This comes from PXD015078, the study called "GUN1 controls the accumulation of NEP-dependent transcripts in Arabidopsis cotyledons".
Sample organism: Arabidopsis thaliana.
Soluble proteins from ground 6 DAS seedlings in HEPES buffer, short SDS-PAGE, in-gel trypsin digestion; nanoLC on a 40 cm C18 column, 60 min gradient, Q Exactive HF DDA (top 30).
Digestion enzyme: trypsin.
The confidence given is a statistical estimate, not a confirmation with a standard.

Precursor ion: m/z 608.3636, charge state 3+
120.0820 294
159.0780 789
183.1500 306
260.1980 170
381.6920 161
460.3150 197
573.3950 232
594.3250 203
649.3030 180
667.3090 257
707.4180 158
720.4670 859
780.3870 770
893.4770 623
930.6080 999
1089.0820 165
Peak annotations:
ion	m/z
y(2)	260.20
y(4)	460.32
y(5)	573.40
y(6)	720.47
y(8)	930.61
b(6)	667.31
b(7)	780.39
b(8)	893.48
b(6)-H2O	649.30
b(7)-H2O 2+	381.69
a(2)	159.08
imm. F	120.08
Putative peptide: DATIEHLLPIFLSLLK
How sure: highly likely
Could also be: none in contention
Calculated monoisotopic mass: 1822.0604 Da
Precursor error: +4.7 ppm
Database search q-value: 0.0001
Order not fixed by the main ion series: D1-H6, P9-I10, S13-L14, L15-K16